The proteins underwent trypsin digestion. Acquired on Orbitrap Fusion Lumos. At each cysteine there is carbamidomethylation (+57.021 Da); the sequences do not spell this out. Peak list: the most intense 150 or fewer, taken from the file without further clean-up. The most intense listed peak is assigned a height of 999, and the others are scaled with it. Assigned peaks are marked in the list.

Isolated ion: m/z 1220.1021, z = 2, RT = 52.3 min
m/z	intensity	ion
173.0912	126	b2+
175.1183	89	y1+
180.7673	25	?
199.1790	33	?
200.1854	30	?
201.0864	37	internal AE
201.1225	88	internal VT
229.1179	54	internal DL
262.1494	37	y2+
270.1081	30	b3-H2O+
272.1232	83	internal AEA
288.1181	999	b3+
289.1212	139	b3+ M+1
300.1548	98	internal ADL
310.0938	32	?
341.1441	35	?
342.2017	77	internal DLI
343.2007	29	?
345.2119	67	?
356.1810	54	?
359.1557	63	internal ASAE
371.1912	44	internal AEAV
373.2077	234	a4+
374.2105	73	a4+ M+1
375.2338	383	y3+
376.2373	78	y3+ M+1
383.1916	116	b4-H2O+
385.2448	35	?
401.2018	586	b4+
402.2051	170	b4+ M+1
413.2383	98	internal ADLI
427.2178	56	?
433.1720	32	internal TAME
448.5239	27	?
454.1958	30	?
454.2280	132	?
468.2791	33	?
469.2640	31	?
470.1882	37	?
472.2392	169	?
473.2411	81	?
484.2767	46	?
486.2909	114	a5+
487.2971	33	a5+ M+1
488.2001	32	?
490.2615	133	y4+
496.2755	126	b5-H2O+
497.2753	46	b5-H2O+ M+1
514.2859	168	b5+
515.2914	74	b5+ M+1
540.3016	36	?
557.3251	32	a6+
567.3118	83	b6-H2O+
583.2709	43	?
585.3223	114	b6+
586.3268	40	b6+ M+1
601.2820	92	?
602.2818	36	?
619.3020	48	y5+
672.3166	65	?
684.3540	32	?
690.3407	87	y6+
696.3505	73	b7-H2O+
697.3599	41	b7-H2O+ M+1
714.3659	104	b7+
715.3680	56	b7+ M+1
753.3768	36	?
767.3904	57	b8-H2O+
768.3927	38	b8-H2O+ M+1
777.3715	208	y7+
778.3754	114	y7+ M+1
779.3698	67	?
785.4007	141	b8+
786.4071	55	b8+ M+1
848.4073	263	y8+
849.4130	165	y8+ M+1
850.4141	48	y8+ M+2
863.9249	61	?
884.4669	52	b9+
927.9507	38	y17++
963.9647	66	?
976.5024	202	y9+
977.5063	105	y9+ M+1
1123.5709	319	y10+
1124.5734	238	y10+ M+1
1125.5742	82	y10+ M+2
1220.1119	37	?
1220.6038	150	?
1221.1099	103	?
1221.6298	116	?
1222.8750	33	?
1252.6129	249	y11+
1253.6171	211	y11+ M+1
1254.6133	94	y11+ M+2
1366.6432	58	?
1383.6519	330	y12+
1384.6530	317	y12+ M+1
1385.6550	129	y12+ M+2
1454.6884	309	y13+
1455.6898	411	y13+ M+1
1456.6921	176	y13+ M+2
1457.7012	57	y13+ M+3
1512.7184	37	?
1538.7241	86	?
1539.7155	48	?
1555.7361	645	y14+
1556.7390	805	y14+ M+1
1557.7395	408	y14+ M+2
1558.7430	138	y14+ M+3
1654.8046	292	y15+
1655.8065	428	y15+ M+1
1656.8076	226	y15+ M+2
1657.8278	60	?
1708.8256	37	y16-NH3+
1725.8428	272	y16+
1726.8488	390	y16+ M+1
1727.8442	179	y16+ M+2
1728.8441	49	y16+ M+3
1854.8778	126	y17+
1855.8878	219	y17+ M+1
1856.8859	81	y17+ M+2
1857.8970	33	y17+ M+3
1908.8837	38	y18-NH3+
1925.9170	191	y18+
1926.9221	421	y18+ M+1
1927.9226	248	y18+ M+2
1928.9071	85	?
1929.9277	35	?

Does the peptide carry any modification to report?
No reportable modification.

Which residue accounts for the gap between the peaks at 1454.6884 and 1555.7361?
The spacing of 101.0477 matches threonine (T), whose residue mass is 101.0477.

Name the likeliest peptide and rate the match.
TADLIAEAVTAMEFKASAEDISR
Confidence in the match: firm, 99%

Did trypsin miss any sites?
1, located after K15.

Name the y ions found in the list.
y1, y2, y3, y4, y5, y6, y7, y8, y9, y10, y11, y12, y13, y14, y15, y16, y17 and y18.

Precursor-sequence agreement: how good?
The expected m/z is 1220.1072, making the error -4.2 ppm.